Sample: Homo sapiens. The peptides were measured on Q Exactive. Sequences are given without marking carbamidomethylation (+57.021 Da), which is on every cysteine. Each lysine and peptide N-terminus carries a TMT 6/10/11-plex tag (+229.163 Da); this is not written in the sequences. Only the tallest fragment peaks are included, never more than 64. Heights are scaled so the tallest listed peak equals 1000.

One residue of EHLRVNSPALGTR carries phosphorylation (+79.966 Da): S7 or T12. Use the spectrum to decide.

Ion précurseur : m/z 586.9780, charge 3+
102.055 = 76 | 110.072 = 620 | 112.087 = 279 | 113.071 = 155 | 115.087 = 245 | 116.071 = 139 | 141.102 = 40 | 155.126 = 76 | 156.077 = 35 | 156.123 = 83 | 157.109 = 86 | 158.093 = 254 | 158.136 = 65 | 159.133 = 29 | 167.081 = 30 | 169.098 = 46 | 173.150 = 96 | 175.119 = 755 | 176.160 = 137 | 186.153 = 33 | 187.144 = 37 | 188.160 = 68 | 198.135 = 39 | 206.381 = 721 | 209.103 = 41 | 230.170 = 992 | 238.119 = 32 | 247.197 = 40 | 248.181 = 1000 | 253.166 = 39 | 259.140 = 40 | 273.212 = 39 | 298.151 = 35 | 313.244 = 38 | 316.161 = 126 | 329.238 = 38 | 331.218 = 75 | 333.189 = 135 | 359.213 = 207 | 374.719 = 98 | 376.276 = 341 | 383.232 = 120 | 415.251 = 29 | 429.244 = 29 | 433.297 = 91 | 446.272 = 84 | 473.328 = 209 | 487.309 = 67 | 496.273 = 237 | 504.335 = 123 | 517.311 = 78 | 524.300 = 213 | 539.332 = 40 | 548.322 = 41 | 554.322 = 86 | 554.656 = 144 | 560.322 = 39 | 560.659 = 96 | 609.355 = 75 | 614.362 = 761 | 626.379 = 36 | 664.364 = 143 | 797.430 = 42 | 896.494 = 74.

Result: site S7, EHLRVNS[+79.9663]PALGTR. Looking at y3 at 333.189, y4 at 446.272 and y6 at 614.362, the match is with S7, not with T12.

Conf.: near certain, 99%
Ions assigned: {"whole tag": 230.170, "y6": 614.362, "y1": 175.119, "imm H": 110.072, "imm R-NH3": 112.087, "y1-NH3": 158.093, "b2": 496.273, "b7-H3PO4++": 524.300, "b1": 359.213, "precursor-H3PO4+++ M+1": 554.656, "y3": 333.189, "y3-NH3": 316.161, "b4++": 383.232, "b4-NH3++": 374.719, "y1-H2O": 157.109, "precursor-H3PO4+++": 554.322, "y4": 446.272, "y5": 517.311, "imm E": 102.055, "b3": 609.355, "a1": 331.218, "y9-H3PO4": 896.494, "y8-H3PO4": 797.430, "y2-NH3": 259.140, "y4-NH3": 429.244}